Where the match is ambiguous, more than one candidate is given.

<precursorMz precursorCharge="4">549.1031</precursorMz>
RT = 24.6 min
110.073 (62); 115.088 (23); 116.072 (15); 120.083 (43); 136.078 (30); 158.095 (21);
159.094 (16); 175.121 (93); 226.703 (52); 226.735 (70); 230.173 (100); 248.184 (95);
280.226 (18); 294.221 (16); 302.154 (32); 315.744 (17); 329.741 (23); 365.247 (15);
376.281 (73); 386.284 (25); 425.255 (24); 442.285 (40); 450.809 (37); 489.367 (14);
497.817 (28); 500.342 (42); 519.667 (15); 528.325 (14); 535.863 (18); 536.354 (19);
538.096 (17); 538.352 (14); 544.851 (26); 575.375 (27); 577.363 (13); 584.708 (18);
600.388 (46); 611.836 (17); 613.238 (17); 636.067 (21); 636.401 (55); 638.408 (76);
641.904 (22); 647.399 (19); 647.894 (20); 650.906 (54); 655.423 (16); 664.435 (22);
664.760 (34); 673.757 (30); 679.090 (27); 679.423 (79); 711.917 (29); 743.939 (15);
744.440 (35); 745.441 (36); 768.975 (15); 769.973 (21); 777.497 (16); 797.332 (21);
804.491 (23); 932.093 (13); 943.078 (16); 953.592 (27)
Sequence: (tmt)-K(tmt)AIEVAETVRPVPGLR 99%
Elemental formula: C93[13C]8H175N25[15N]2O26 | Mass error: +19.2 ppm | Backbone bonds with an ion: 12 of 15 | Observed mass: 2192.383 Da | Order not fixed by the main ion series: V9-R10, P11-V12, P13-G14
Fragment matches:
  175.121 y1
  442.285 y4
  638.408 y6
  497.817 y9²⁺
  647.399 y12²⁺
  711.917 y13²⁺
  294.221 b1²⁺
  329.741 b2²⁺
  386.284 b3²⁺
  450.809 b4²⁺
  500.342 b5²⁺
  535.863 b6²⁺
  600.388 b7²⁺
  650.906 b8²⁺
  584.708 b12³⁺
  953.592 b14²⁺
  636.067 b14³⁺
  673.757 b15³⁺
  158.095 y1-NH3
  425.255 y4-NH3
  777.497 y7-NH3
  641.904 b8-H2O²⁺
  769.973 b10-NH3²⁺
  544.851 prec-NH3⁴⁺
  230.173 whole tag
  647.894 y12²⁺ M+1

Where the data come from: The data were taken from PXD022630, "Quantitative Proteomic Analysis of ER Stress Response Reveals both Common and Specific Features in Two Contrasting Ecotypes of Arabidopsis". organism=Arabidopsis thaliana. Recorded for this sample: material: whole seedlings. The peptides come from proteins digested with trypsin. Instrument: Q Exactive; fragmentation: HCD.